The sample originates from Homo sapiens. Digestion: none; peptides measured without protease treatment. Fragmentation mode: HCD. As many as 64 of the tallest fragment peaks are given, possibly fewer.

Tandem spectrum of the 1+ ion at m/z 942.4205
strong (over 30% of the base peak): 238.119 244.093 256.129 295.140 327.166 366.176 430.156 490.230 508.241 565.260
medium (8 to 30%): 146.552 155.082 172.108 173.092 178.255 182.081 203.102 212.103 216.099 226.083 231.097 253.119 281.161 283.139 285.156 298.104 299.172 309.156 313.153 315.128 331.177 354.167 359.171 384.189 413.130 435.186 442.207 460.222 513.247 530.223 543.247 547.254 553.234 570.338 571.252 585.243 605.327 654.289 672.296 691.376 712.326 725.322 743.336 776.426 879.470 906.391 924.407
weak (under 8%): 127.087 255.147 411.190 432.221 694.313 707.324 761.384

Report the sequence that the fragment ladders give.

Precursor: m/z 942.4205; charge: 1+; neutral mass: 941.413 Da.

The y-ion series, read from the C-terminus, with a start of 19.018 (water plus a proton):
y1 182.081: +163.063 = Y
y2 253.119: +71.038 = A
y3 354.167: +101.048 = T
y4 411.190: +57.023 = G
y5 508.241: +97.051 = P
y6 565.260: +57.019 = G
y7 712.326: +147.066 = F
From the end of the y ladder to the whole peptide (MH+): 230.09 = a gap, perhaps E + T, or M + V

b series, reading in from the N-terminus, initial value a proton (1.007):
b2 231.097: +230.090 = a gap, perhaps E + T, or M + V
b4 435.186: +204.089 = a gap, perhaps F + G

Sequence with mass gaps: [gap 230.090]FGPGTAY.

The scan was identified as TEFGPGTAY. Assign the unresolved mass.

TE weighs 230.090, for the gap of 230.090.
Its calculated mass is 941.413 Da, and the precursor gives 941.413.

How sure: 0.99
Labelled peaks:
182.081  y1
203.102  a2
212.103  internal-GPG
231.097  b2
238.119  internal-PGT-H2O
253.119  y2
256.129  internal-PGT
327.166  internal-PGTA
354.167  y3
359.171  internal-FGPG
411.190  y4
435.186  b4
490.230  y5-H2O
508.241  y5
547.254  y6-H2O
565.260  y6
571.252  b6-H2O
672.296  b7-H2O
694.313  y7-H2O
712.326  y7
743.336  b8-H2O
924.407  parent-H2O